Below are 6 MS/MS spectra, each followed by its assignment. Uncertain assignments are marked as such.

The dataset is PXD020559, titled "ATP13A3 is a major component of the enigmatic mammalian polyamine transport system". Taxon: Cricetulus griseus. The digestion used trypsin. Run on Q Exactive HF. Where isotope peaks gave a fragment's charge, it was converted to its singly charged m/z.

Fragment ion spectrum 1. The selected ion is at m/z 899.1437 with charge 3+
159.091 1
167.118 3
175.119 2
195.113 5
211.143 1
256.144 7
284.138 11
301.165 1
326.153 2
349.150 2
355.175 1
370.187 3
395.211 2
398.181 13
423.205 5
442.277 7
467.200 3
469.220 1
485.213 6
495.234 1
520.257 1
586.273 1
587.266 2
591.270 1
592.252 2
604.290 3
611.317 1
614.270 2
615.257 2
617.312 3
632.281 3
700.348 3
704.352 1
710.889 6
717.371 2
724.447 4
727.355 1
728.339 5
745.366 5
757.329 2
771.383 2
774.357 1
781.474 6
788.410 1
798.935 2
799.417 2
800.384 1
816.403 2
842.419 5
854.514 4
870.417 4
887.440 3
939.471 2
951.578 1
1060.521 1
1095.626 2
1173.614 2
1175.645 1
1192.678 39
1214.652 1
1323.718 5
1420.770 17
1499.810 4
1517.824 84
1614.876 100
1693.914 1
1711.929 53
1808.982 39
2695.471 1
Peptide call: AAPWNSFLPPPPPMPGSGLGPGKPGLR, secure, 98%
Chemical formula: C126H191N33O31S
Monoisotopic mass: 2694.4104 Da
Order taken from the database: A1-F7, G16-S17, G18-L19, P21-K23, P24-L26
Peak labels: 175.119 = y1 | 442.277 = y4 | 724.447 = y7 | 781.474 = y8 | 951.578 = y10 | 1095.626 = y12 | 1192.678 = y13 | 1323.718 = y14 | 1420.770 = y15 | 710.889 = y15^2+ | 1517.824 = y16 | 1614.876 = y17 | 1711.929 = y18 | 1808.982 = y19 | 774.357 = b7 | 887.440 = b8 | 1175.645 = y13-NH3 | 1499.810 = y16-H2O | 798.935 = y17-H2O^2+ | 1693.914 = y18-H2O | 757.329 = b7-NH3 | 870.417 = b8-NH3 | 167.118 = int(PP-CO) | 195.113 = int(PP) | 211.143 = int(LP) | 256.144 = int(PW-CO) | 284.138 = int(PW) | 326.153 = int(PPM) | 349.150 = int(NSF) | 355.175 = int(APW) | 398.181 = int(PWN) | 423.205 = int(PPPM) | 469.220 = int(APWN) | 485.213 = int(PWNS) | 520.257 = int(PPPPM) | 617.312 = int(PPPPPM) | 632.281 = int(PWNSF) | 745.366 = int(PWNSFL) | 159.091 = W immonium

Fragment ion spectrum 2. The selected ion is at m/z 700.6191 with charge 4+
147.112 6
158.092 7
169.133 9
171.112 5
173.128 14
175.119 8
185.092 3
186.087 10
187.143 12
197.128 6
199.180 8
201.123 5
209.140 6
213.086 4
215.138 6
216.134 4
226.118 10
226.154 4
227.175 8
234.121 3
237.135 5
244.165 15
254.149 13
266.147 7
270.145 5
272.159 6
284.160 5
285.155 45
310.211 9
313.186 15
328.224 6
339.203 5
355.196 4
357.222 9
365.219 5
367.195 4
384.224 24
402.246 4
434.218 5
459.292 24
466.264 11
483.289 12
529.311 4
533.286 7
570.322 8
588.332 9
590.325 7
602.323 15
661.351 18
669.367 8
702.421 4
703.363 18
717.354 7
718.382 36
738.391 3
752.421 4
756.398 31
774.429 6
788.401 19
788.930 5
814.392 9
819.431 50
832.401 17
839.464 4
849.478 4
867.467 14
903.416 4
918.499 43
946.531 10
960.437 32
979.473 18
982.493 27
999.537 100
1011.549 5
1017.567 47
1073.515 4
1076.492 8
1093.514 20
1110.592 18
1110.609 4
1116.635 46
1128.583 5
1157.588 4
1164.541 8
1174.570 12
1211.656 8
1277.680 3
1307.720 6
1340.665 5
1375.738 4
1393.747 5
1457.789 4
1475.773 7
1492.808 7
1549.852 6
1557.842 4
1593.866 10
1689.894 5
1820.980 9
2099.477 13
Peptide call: VTRPNTSPEKPVSVTINFEDEPSKK, secure, 99%
Chemical formula: C122H199N33O42
Monoisotopic mass: 2798.4450 Da
Taxon: Cricetulus griseus
Order taken from the database: V1-T2, P4-T6, P8-E9, P11-S13, P22-K24
Peak labels: 147.112 = y1 | 459.292 = y4 | 588.332 = y5 | 703.363 = y6 | 832.401 = y7 | 979.473 = y8 | 1093.514 = y9 | 201.123 = b2 | 357.222 = b3 | 669.367 = b6 | 756.398 = b7 | 982.493 = b9 | 1110.592 = b10 | 1393.747 = b13 | 1492.808 = b14 | 1593.866 = b15 | 1820.980 = b17 | 570.322 = y5-H2O | 814.392 = y7-H2O | 1076.492 = y9-NH3 | 788.401 = y14-NH3^2+ | 738.391 = b7-H2O | 1375.738 = b13-H2O | 1475.773 = b14-NH3 | 173.128 = a2 | 266.147 = int(PVS-H2O) | 284.160 = int(PVS) | 313.186 = int(PSK) | 355.196 = int(PEK)

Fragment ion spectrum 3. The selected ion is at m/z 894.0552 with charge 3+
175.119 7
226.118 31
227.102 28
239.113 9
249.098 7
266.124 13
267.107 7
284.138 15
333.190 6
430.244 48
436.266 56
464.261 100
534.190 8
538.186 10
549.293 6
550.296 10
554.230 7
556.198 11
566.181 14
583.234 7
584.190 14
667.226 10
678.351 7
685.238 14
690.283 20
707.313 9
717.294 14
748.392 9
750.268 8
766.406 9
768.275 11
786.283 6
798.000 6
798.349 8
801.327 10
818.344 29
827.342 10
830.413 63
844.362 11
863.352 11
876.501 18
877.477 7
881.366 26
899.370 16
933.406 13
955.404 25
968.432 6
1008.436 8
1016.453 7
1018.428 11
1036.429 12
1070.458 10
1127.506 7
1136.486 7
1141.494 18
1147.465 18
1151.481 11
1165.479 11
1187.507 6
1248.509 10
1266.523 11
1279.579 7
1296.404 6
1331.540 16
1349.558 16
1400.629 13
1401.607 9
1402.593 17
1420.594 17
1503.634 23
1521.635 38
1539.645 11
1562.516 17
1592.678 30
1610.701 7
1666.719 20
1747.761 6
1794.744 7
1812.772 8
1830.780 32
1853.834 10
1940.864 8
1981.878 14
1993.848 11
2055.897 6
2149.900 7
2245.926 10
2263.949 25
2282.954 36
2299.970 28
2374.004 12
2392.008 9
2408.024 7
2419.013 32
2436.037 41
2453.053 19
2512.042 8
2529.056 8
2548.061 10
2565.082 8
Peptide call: EDDSHTTLHETTATAHTYSSNHQP, secure, 99%
Chemical formula: C110H162N34O45
Monoisotopic mass: 2679.1433 Da
Order taken from the database: E1-D2, D3-H5, T12-T14, T17-N21, H22-Q23
Peak labels: 933.406 = y8 | 1070.458 = y9 | 1141.494 = y10 | 2436.037 = y22 | 584.190 = b5 | 685.238 = b6 | 786.283 = b7 | 899.370 = b8 | 1036.429 = b9 | 1165.479 = b10 | 583.234 = b10^2+ | 1266.523 = b11 | 1539.645 = b14 | 1610.701 = b15 | 1747.761 = b16 | 2299.970 = b21 | 2565.082 = b23 | 226.118 = y2-H2O | 227.102 = y2-NH3 | 566.181 = b5-H2O | 667.226 = b6-H2O | 768.275 = b7-H2O | 881.366 = b8-H2O | 1018.428 = b9-H2O | 1147.465 = b10-H2O | 1248.509 = b11-H2O | 1349.558 = b12-H2O | 1420.594 = b13-H2O | 1521.635 = b14-H2O | 1592.678 = b15-H2O | 1830.780 = b17-H2O | 1993.848 = b18-H2O | 2282.954 = b21-NH3 | 2419.013 = b22-H2O | 2548.061 = b23-NH3 | 556.198 = a5 | 1008.436 = a9

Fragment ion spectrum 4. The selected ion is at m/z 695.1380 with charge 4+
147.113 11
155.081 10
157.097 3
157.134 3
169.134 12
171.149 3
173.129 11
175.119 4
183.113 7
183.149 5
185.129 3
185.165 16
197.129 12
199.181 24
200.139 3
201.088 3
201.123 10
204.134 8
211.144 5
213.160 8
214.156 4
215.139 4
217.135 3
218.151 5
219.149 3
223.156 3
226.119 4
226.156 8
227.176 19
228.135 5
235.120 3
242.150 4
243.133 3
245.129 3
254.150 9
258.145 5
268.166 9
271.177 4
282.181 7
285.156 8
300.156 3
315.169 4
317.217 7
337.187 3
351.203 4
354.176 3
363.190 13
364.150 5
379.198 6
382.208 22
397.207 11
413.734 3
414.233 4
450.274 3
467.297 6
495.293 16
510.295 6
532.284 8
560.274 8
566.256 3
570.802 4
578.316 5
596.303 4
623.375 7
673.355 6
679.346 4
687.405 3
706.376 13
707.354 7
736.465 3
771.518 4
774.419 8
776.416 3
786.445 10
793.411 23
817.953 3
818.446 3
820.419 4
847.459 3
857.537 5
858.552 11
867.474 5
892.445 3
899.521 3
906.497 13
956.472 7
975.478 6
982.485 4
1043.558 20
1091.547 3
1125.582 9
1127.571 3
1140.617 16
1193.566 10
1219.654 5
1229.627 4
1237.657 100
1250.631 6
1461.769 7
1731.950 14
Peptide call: LLLPVAEYFPGVQLPPHLSPFVSEK, secure, 99%
Chemical formula: C135H205N29O34
Monoisotopic mass: 2776.5204 Da
Order taken from the database: P4-E7, G11-L14, P20-V22, S23-E24
Peak labels: 147.113 = y1 | 363.190 = y3 | 706.376 = y6 | 793.411 = y7 | 397.207 = y7^2+ | 906.497 = y8 | 1043.558 = y9 | 1140.617 = y10 | 570.802 = y10^2+ | 1237.657 = y11 | 817.953 = y15^2+ | 1731.950 = y16 | 1219.654 = y22^2+ | 227.176 = b2 | 736.465 = b7 | 899.521 = b8 | 258.145 = y2-H2O | 1461.769 = y13-NH3 | 199.181 = a2 | 254.150 = int(PGV) | 268.166 = int(PVA) | 285.156 = int(GVQ) | 300.156 = int(VAE) | 364.150 = int(AEY) | 382.208 = int(PGVQ) | 495.293 = int(PGVQL) | 560.274 = int(PVAEY)

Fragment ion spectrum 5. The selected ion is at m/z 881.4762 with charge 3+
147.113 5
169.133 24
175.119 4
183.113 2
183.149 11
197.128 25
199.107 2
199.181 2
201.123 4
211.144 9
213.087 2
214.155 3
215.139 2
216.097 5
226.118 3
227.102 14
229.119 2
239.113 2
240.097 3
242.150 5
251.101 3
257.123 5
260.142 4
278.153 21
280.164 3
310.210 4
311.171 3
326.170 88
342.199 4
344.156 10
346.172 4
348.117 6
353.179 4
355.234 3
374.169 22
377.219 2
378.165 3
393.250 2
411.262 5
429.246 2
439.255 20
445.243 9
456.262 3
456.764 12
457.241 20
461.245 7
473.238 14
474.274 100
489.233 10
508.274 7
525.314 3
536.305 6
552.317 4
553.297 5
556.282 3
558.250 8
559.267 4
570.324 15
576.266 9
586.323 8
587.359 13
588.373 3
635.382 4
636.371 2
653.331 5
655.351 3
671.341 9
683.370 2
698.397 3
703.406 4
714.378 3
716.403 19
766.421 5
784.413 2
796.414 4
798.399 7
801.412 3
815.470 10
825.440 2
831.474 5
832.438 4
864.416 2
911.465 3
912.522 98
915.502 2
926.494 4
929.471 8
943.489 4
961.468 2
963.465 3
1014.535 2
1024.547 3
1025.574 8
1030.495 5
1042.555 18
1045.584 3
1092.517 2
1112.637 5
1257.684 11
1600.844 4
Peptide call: ISQQLPEFVPLDYSIPVEIPVMK, secure, 99%
Chemical formula: C124H196N26O35S
Monoisotopic mass: 2641.4077 Da
Order taken from the database: I1-S2, P6-E7, P10-Y13, S14-I15
Peak labels: 147.113 = y1 | 278.153 = y2 | 377.219 = y3 | 474.274 = y4 | 587.359 = y5 | 716.403 = y6 | 815.470 = y7 | 912.522 = y8 | 456.764 = y8^2+ | 1112.637 = y10 | 201.123 = b2 | 457.241 = b4 | 570.324 = b5 | 796.414 = b7 | 943.489 = b8 | 1042.555 = b9 | 260.142 = y2-H2O | 456.262 = y4-H2O | 1257.684 = y11-H2O | 183.113 = b2-H2O | 311.171 = b3-H2O | 552.317 = b5-H2O | 553.297 = b5-NH3 | 1024.547 = b9-H2O | 429.246 = a4 | 169.133 = int(VP-CO) | 183.149 = int(LP-CO) | 197.128 = int(VP) | 199.107 = int(PE-CO) | 211.144 = int(LP) | 214.155 = int(QL-CO) | 216.097 = int(SQ) | 227.102 = int(PE) | 229.119 = int(LD) | 242.150 = int(QL) | 251.101 = int(YS) | 257.123 = int(QQ) | 310.210 = int(VPL) | 326.170 = int(PLD) | 342.199 = int(VEI) | 344.156 = int(SQQ) | 374.169 = int(PEF) | 439.255 = int(IPVE) | 473.238 = int(PEFV) | 489.233 = int(PLDY) | 536.305 = int(PVEIP) | 576.266 = int(PLDYS)

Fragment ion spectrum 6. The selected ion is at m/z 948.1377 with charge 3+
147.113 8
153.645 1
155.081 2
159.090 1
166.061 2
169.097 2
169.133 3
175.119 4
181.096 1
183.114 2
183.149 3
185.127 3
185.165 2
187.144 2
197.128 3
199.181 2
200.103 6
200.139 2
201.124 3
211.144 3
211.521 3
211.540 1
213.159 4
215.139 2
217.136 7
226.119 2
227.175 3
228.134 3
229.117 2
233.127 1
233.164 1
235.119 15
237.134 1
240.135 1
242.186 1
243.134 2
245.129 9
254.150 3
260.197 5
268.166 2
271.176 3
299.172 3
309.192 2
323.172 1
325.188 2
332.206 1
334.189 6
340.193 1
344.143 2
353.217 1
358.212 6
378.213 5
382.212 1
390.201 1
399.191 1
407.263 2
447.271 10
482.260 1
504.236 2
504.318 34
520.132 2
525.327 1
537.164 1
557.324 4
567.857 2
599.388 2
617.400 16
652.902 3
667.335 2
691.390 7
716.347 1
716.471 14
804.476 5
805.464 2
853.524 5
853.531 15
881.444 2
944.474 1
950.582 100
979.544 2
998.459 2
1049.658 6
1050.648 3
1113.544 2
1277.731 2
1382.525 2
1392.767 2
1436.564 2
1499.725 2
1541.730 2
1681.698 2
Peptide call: unidentified